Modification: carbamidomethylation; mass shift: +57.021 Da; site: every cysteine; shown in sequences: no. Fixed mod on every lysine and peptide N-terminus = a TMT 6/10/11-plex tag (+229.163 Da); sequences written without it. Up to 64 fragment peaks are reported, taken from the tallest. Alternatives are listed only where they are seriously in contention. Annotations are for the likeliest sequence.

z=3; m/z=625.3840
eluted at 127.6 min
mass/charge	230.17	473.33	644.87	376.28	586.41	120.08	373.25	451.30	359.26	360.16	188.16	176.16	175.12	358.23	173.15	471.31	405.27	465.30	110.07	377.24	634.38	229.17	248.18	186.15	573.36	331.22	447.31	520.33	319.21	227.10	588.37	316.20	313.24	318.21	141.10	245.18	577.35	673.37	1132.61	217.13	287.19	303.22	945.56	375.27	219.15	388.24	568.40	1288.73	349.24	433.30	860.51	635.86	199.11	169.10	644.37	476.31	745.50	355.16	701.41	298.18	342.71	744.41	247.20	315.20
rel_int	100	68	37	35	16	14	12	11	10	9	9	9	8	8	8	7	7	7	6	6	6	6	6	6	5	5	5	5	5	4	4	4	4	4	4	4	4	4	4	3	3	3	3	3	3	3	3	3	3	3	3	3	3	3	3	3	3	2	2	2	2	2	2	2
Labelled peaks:
y1 +K 376.28
y2 +P 473.33
y3 +I 586.41
y6 +PFD 945.56
b1 +T 331.22
b2 +G 388.24
b3 +K 745.50
b3²⁺ 373.25
b5²⁺ +PS 465.30
b8 +PFD 1288.73
b8²⁺ 644.87
b9²⁺ +I 701.41
y3-H2O 568.40
b8-H2O²⁺ 635.86
a1 303.22
int. PFD 360.16
imm F 120.08
tag ion 230.17
Top candidate: TGKPSPFDIPK
ID confidence: 99%
Formula: C79[13C]12H147N16[15N]3O22
Mass error: +1.1 ppm
Intensity explained: 60%
Cleavages seen: 7 of 10
Neutral mass: 1873.130 Da
Order not fixed by the main ion series: P4-S5, P6-D8

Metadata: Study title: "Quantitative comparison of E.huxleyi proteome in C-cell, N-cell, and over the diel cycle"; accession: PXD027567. The sample material stems from Emiliania huxleyi. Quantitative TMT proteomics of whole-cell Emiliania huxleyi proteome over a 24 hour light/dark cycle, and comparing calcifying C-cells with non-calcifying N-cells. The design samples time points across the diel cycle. Protein cleavage by trypsin. Fragmentation was carried out by HCD, with Q Exactive HF as the instrument.